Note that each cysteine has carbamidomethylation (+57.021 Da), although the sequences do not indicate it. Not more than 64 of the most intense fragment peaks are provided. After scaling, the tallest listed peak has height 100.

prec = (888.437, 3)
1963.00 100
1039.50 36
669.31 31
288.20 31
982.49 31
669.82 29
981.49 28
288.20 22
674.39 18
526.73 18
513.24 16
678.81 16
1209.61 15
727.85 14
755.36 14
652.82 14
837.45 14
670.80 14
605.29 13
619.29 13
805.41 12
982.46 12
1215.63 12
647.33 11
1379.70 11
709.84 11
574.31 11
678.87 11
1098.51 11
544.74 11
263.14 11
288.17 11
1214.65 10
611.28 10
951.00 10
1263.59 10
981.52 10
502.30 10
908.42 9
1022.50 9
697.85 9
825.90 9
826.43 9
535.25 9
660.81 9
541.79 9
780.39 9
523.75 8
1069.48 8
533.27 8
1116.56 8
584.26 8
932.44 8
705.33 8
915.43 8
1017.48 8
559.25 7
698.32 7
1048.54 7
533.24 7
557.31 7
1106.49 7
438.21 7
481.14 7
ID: YVGKTYNNEANTVAVSDYATVDLR
Est. probability: 0.90
Also possible: none found
PTMs: none | Formula: C116H179N31O41 | Calculated mass: 2662.2875 Da | Share of listed intensity explained: 24% | Cleavages seen: 8 of 23 | Protein: Vitamin B12 receptor (CCNA_01826, A0A0H3C7I0) | Precursor neutral mass: 2662.289 Da | Residues whose order the peaks leave open: Y1-V2, G3-E9, A10-V13, A14-V15, S16-D17, A19-T20, V21-D22, L23-R24
Annotation: b2 263.14; y2 288.20; y4 502.30; b9-NH3(2+) 526.73; b9(2+) 535.25; b11-NH3(2+) 619.29; b12-H2O(2+) 669.31; y6 674.39; b13(2+) 727.85; y7 837.45; y9 1039.50; b9 1069.48; y11 1209.61

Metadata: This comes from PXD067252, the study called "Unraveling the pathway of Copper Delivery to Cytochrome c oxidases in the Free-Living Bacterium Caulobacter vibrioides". Source organism: Caulobacter vibrioides NA1000. Experimental condition: strain: NA1000; material: whole cells. Proteolytic enzyme: trypsin. Instrument = timsTOF Pro.